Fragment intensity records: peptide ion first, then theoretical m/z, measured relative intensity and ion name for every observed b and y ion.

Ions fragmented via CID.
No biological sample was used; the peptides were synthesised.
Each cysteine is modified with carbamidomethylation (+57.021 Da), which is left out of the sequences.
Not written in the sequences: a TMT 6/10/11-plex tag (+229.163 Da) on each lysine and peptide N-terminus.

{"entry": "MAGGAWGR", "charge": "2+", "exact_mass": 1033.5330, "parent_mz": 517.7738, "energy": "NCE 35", "m_z": [175.119, 361.211, 489.269, 546.291, 603.300, 617.328, 674.337, 803.407, 860.429], "intensity": [500, 500, 250, 250, 500, 999, 999, 500, 999], "assignment": ["y1", "b1", "b3", "b4", "y6", "b5", "y7", "b6", "b7"]}

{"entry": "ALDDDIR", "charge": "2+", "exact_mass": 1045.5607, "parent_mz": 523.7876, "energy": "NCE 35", "m_z": [175.119, 288.203, 301.207, 403.230, 414.291, 518.257, 529.318, 633.284, 644.345, 746.368, 759.372, 872.456], "intensity": [70, 819, 20, 130, 30, 100, 100, 10, 150, 20, 999, 70], "assignment": ["y1", "y2", "b1", "y3", "b2", "y4", "b3", "y5", "b4", "y6", "b5", "b6"]}

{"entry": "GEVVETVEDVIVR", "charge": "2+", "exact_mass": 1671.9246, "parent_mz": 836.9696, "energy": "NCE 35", "m_z": [274.187, 287.192, 387.271, 415.243, 416.234, 486.340, 515.303, 601.367, 614.371, 730.409, 743.414, 829.478, 844.461, 930.525, 943.530, 1059.568, 1072.572, 1158.636, 1187.599, 1257.705, 1286.668, 1386.747, 1399.752, 1498.820], "intensity": [20, 50, 50, 20, 400, 999, 340, 270, 330, 90, 410, 70, 130, 290, 130, 250, 220, 270, 969, 230, 160, 40, 110, 130], "assignment": ["y2", "b1", "y3", "y7^2", "b2", "y4", "b3", "y5", "b4", "y6", "b5", "y7", "b6", "y8", "b7", "y9", "b8", "y10", "b9", "y11", "b10", "y12", "b11", "b12"]}

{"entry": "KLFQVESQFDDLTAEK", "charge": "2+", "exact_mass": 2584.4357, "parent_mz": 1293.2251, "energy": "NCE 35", "m_z": [376.276, 505.318, 576.355, 587.428, 677.403, 700.512, 709.924, 790.487, 840.972, 847.581, 898.485, 905.514, 955.027, 975.639, 1005.551, 1020.541, 1041.070, 1074.708, 1105.591, 1167.609, 1203.750, 1382.700, 1418.841, 1511.743, 1565.909, 1610.811, 1680.936, 1738.870, 1795.963, 1885.938, 1909.047, 1999.022], "intensity": [130, 180, 240, 350, 220, 180, 30, 849, 70, 230, 90, 919, 70, 400, 20, 180, 30, 390, 150, 230, 659, 519, 210, 360, 160, 220, 999, 120, 969, 180, 160, 230], "assignment": ["y1", "y2", "y3", "b1", "y4", "b2", "b8^2", "y5", "b10^2", "b3", "b11^2", "y6", "b12^2", "b4", "b13^2", "y7", "b14^2", "b5", "b15^2", "y8", "b6", "y10", "b8", "y11", "b9", "y12", "b10", "y13", "b11", "y14", "b12", "y15"]}